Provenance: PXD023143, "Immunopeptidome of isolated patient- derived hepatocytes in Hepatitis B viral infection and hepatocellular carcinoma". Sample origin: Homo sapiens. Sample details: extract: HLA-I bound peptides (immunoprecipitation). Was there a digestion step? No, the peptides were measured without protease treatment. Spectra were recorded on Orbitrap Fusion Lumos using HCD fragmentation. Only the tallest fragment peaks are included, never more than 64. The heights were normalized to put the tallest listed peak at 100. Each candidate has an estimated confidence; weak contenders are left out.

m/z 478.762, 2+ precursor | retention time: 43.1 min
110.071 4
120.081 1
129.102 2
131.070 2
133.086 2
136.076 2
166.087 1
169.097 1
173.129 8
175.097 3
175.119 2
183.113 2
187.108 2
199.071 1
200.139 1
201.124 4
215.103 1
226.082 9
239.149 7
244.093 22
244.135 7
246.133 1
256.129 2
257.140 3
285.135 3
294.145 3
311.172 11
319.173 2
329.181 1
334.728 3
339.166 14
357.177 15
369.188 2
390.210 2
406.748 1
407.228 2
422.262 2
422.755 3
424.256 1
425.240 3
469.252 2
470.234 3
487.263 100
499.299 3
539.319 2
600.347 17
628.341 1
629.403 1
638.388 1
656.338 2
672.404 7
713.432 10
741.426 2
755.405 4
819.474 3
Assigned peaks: [(175.119, "y(1) +R"), (319.173, "y(3) +SG"), (390.210, "y(4) +A"), (487.263, "y(5) +P"), (244.135, "y(5)^2"), (600.347, "y(6) +L"), (713.432, "y(7) +L"), (244.093, "b(2) +EN"), (357.177, "b(3) +L"), (469.252, "y(5)-H2O"), (470.234, "y(5)-NH3"), (226.082, "b(2)-H2O"), (339.166, "b(3)-H2O"), (329.181, "a(3)"), (169.097, "internal PA"), (256.129, "internal PAS")]
Match: ENLLPASGR (0.99)
Chemical formula: C40H69N13O14 | Theoretical neutral mass: 955.5087 Da | Intensity explained: 66% | Backbone bonds with an ion: 6 of 8 | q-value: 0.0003 | Protein match: S-methylmethionine--homocysteine S-methyltransferase BHMT2 (BHMT2, Q9H2M3) | Position in protein: 344-352 | Species: Homo sapiens | Neutral mass: 955.509 Da | Stretches of unproven order: E1-N2, S7-G8